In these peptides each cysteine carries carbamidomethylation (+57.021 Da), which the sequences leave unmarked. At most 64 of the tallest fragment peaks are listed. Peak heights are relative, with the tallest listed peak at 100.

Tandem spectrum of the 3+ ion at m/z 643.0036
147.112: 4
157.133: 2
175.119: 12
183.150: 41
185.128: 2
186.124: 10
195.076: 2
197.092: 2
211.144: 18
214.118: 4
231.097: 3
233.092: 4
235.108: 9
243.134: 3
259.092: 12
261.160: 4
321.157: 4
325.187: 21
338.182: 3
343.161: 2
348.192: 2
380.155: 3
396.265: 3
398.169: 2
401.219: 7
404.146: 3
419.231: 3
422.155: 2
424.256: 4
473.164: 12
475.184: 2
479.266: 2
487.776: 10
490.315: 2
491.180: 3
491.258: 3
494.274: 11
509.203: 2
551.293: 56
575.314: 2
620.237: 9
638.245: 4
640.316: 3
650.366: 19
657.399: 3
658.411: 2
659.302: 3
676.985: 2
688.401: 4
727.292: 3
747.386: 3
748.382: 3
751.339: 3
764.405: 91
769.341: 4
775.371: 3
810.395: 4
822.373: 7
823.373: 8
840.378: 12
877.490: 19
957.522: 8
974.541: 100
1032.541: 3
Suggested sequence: EEYSFLAIPINVGGVYR
Match confidence: 99%
Molecular formula: C90H135N21O26
Calculated monoisotopic mass: 1925.9887 Da
Mass error: +0.1 ppm
Intensity explained: 83%
Bonds covered: 12 of 16
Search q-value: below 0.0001
Protein match: Outer membrane protein beta-barrel domain-containing protein (Bd0486, Q6MQI0)
Residues: 239-255
Species: Bdellovibrio bacteriovorus
Neutral mass: 1925.989 Da
Order not fixed by the main ion series: S4-L6, G14-V15
Annotation:
147.112: 4 = ?
157.133: 2 = internal-LA-CO
175.119: 12 = y1
183.150: 41 = internal-IP-CO
185.128: 2 = internal-LA
186.124: 10 = internal-NV-CO
195.076: 2 = ?
197.092: 2 = ?
211.144: 18 = internal-IP
214.118: 4 = internal-NV
231.097: 3 = a2
233.092: 4 = ?
235.108: 9 = internal-SF
243.134: 3 = ?
259.092: 12 = b2
261.160: 4 = internal-FL
321.157: 4 = y2-NH3
325.187: 21 = internal-PIN
338.182: 3 = y2
343.161: 2 = ?
348.192: 2 = internal-SFL
380.155: 3 = ?
396.265: 3 = ?
398.169: 2 = internal-YSF
401.219: 7 = ?
404.146: 3 = b3-H2O
419.231: 3 = internal-SFLA
422.155: 2 = b3
424.256: 4 = internal-PINV
473.164: 12 = ?
475.184: 2 = ?
479.266: 2 = y9-NH3^2+
487.776: 10 = y9^2+
490.315: 2 = ?
491.180: 3 = b4-H2O
491.258: 3 = ?
494.274: 11 = y4
509.203: 2 = ?
551.293: 56 = y5
575.314: 2 = ?
620.237: 9 = ?
638.245: 4 = b5-H2O
640.316: 3 = ?
650.366: 19 = y6
657.399: 3 = ?
658.411: 2 = ?
659.302: 3 = ?
676.985: 2 = ?
688.401: 4 = ?
727.292: 3 = ?
747.386: 3 = y7-NH3
748.382: 3 = ?
751.339: 3 = ?
764.405: 91 = y7
769.341: 4 = b6
775.371: 3 = ?
810.395: 4 = ?
822.373: 7 = b7-H2O
823.373: 8 = ?
840.378: 12 = b7
877.490: 19 = y8
957.522: 8 = y9-NH3
974.541: 100 = y9
1032.541: 3 = ?

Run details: Sample conditions: organism: Bdellovibrio bacteriovorus; material: cells; extract: whole cell extract; method: Q Exactive, HCD, 120 min gradient. The protease used was trypsin. The spectra were recorded with HCD fragmentation.